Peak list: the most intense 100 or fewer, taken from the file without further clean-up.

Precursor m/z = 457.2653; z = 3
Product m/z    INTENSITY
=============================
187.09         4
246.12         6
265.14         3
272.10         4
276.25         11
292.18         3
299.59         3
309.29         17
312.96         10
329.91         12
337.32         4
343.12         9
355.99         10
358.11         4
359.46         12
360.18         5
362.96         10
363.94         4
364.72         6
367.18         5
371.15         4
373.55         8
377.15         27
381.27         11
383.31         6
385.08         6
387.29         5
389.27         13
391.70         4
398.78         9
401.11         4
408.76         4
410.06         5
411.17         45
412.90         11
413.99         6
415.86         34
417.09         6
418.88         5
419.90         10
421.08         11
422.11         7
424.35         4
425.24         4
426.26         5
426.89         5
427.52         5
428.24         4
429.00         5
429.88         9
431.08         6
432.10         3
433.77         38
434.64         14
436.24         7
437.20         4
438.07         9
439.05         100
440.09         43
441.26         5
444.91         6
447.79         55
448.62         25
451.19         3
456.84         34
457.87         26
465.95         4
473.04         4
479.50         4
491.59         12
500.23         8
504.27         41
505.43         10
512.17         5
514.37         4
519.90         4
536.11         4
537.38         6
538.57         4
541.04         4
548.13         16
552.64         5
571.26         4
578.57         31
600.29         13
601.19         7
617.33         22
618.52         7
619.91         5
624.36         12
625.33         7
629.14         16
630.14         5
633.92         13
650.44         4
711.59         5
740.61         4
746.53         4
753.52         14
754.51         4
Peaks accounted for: 187.09 a2 | 276.25 y2 | 309.29 y5²⁺ | 312.96 b6²⁺ | 377.15 b7²⁺ | 389.27 y3 | 419.90 y11³⁺ | 433.77 b8²⁺ | 504.27 y4 | 505.43 y4 isotope | 548.13 b10²⁺ | 578.57 y10²⁺ | 600.29 y5-NH3 | 601.19 y5-NH3 isotope | 617.33 y5 | 618.52 y5 isotope | 624.36 b6 | 629.14 y11²⁺ | 753.52 b7 | 754.51 b7 isotope
Peptide call: ITRPGVELDLTR (confident, 99%)
Modified residues: none
Error: +1.1 ppm
Share of listed intensity explained: 29%
Backbone bonds with an ion: 7 of 11
Neutral mass: 1368.774 Da
Order not fixed by the main ion series: R3-V6, T11-R12

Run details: Proteins were proteolysed with trypsin. The mass spectrometer used for acquisition was LTQ Orbitrap Elite. Fragment m/z values are accurate only to about 0.5.